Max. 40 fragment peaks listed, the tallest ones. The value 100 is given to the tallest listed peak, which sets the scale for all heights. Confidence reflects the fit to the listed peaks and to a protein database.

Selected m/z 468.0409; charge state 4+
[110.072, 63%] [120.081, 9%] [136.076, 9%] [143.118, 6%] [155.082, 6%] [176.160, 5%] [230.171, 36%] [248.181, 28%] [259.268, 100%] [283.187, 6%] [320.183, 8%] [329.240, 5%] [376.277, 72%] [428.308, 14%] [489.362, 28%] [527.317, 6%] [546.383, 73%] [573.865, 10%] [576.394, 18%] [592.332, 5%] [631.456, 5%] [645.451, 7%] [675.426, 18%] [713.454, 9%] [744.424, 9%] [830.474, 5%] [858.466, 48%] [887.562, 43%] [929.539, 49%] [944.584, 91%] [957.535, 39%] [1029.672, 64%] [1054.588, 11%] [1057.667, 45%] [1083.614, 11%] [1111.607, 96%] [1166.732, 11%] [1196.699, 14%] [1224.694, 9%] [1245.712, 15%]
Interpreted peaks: 376.277 y1 +K(tmt), 489.362 y2 +L, 546.383 y3 +G, 645.451 y4 +V, 744.424 b5, 858.466 b6 +N, 957.535 b7 +V, 1054.588 b8 +P, 1111.607 b9 +G, 1224.694 b10 +I, 830.474 a6, 929.539 a7, 1083.614 a9, 1196.699 a10, 230.171 tag ion
Likeliest peptide: (tmt)-RAGTENVPGIVGLK(tmt)
Confidence: very strong
Modifications: a TMT 6/10/11-plex tag on the N-terminus and a TMT 6/10/11-plex tag on K14
Chemical formula: C77[13C]8H147N21[15N]2O23
Matched intensity: 46%
Backbone bonds with an ion: 9 of 13
Protein: Putative cysteine desulfurase IscS 1 (iscS1, O34599)
Protein positions: 234-247
Species: Bacillus subtilis
Measured neutral mass: 1868.134 Da

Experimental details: Sample species: Bacillus subtilis PY79. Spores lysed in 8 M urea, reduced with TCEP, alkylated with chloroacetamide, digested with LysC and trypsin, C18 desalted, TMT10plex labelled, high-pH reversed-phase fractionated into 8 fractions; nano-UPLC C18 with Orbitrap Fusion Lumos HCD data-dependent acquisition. The sample: strain: PY79; material: mature spores; extract: high pH reversed-phase peptide fraction; fraction: 6. Peptides were produced with trypsin as the protease.